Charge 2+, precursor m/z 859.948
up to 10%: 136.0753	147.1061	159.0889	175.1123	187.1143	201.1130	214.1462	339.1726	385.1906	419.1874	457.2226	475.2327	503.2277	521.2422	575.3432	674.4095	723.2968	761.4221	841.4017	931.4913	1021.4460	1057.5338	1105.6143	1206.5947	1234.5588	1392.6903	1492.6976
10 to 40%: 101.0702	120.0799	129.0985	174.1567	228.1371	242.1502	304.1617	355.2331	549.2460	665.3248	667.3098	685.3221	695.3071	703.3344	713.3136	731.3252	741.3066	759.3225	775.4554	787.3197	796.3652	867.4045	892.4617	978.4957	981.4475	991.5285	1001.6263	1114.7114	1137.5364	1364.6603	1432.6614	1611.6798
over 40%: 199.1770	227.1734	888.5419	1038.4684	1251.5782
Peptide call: LLQLNVGNAMFVDER
ID confidence: 99%
Modified residues: none | Formula: C75H123N21O23S | Calculated mass: 1717.8821 Da | Share of listed intensity explained: 44% | Backbone bonds with an ion: 11 of 14 | Cleavage: one end was not made by the enzyme | Residues the ladder does not order: F11-V12, E14-R15
Annotated peaks: immonium Q = 101.07, immonium F = 120.08, a2 = 199.18, b2 = 227.17, int LQ = 242.15, y2 = 304.16, b3 = 355.23, y3 = 419.19, y5 = 665.32, y6 = 796.37, y7 = 867.40, y8 = 981.45, y9-NH3 = 1021.45, y9 = 1038.47, y10 = 1137.54, y11-NH3 = 1234.56, y11 = 1251.58, y12 = 1364.66

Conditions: Protease used: trypsin.